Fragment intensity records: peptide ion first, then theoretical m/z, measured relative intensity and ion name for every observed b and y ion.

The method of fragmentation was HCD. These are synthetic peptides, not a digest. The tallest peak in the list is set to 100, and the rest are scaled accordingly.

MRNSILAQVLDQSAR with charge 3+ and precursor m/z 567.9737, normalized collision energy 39
175.119	79	y1
246.156	9	y2
288.149	4	b2
301.658	4	b5++
333.188	16	y3
358.200	4	b6++
393.718	3	b7++
402.192	2	b3
461.247	83	y4
489.224	27	b4
576.274	72	y5
602.308	61	b5
689.358	100	y6
715.392	54	b6
764.401	2	b14++
786.429	35	b7
788.426	45	y7
914.488	43	b8
916.485	14	y8
987.522	8	y9
1013.556	8	b9
1100.606	2	y10

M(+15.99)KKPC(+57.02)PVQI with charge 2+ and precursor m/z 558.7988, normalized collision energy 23
260.160	28	y2
276.138	8	b2
404.233	6	b3
429.222	19	b7++
456.282	7	y4
493.252	100	b8++
661.316	8	b5
713.365	11	y6
841.460	9	y7
857.437	48	b7

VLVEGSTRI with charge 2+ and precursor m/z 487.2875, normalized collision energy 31
132.102	21	y1
213.160	57	b2
288.203	1	y2
312.228	5	b3
381.211	4	y7++
389.251	2	y3
437.753	1	y8++
441.271	1	b4
476.283	4	y4
533.304	54	y5
662.347	81	y6
761.415	100	y7
874.499	12	y8

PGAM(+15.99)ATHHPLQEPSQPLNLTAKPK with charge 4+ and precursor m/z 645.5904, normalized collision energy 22
155.081	2	b2
244.166	11	y2
386.240	8	y7++
410.182	34	b8++
429.536	4	b12+++
443.298	6	y4
461.887	7	b13+++
490.898	11	b14+++
491.308	60	y9++
515.250	4	b10++
533.584	19	b15+++
544.345	19	y5
555.338	5	y10++
565.935	18	b16+++
579.280	8	b11++
587.668	24	y16+++
603.630	6	b17+++
633.355	12	y17+++
643.801	28	b12++
647.380	5	y12++
657.429	17	y6
679.339	20	b19+++
682.298	8	b7
692.327	3	b13++
735.843	16	b14++
771.472	45	y7
775.930	5	y14++
799.873	100	b15++
819.357	6	b8
828.101	4	y23+++
880.999	27	y16++
904.941	8	b17++
961.963	4	b18++
981.609	24	y9